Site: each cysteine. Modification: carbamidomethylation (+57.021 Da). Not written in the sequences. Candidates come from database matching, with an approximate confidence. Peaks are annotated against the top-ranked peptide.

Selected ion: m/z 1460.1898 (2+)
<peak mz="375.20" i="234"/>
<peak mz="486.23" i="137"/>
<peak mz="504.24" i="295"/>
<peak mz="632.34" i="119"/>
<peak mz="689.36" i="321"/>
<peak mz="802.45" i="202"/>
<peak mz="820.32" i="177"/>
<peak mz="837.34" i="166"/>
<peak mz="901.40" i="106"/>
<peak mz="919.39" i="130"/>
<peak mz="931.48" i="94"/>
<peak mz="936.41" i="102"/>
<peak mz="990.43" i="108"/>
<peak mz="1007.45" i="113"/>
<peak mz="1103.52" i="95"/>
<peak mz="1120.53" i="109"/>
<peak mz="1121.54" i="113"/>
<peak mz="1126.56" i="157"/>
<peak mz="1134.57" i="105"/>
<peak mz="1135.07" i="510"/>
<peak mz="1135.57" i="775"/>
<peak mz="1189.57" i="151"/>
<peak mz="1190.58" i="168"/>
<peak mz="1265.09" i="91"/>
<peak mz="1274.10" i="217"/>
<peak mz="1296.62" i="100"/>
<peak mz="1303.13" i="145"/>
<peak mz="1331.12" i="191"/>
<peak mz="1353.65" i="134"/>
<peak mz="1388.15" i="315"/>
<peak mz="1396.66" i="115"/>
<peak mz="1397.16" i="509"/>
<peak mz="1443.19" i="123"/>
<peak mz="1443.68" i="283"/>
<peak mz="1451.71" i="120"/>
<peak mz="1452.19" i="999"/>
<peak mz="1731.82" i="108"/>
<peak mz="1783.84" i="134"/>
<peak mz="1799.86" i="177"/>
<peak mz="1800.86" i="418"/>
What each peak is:
375.20: y3 +NNK
504.24: y4 +E
632.34: y5 +K
689.36: y6 +G
802.45: y7 +L
931.48: y8 +E
1189.57: y10 +EE
1799.86: y17
1134.57: y22(2+)
837.34: b9
936.41: b10 +V
1007.45: b11 +A
1120.53: b12 +L
486.23: y4-18
1265.09: y24-17(2+)
820.32: b9-17
990.43: b11-17
1121.54: b12 13C
1190.58: y10 13C
First choice: GASTGYDNAVALPAGGRGDEEELGKENNK
Conf.: 90%
Matched intensity: 34%; Bonds covered: 12 of 28; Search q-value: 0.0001; Stretches of unproven order: G1-D7, N8-A9, P13-D19, N27-K29

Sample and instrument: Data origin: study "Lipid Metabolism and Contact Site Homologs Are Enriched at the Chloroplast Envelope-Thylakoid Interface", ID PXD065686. Material from Lathyrus oleraceus was analysed. Conditions of this sample: material: chloroplast membrane fraction; extract: sucrose gradient membrane fraction, in-gel tryptic digest. The protease here was trypsin. Run on Orbitrap Eclipse.